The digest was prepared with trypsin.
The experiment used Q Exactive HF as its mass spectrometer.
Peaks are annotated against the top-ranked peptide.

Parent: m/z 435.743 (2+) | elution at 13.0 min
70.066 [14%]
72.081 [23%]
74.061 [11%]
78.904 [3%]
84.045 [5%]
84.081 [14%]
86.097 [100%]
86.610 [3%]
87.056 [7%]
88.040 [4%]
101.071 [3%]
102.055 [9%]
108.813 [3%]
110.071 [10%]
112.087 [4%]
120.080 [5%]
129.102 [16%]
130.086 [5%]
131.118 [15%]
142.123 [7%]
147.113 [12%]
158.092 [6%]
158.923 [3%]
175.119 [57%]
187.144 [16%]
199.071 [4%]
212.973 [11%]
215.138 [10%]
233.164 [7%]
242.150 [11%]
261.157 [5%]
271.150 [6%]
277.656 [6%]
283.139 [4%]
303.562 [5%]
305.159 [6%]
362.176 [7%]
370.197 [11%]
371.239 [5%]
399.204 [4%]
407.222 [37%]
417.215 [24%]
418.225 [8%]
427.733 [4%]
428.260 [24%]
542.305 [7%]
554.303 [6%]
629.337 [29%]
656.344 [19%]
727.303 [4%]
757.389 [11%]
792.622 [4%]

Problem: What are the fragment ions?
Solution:
70.066 immonium P
72.081 immonium V
74.061 immonium T
86.097 immonium L/I
87.056 immonium N
112.087 immonium R-NH3
158.092 y1-NH3
175.119 y1
187.144 a2
215.138 b2
370.197 y7-H2O++
428.260 y4
542.305 y5
656.344 y6
757.389 y7

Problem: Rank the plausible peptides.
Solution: LTNNPGVR [0.98]

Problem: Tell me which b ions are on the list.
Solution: b2.

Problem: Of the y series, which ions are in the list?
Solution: y1, y4, y5, y6 and y7.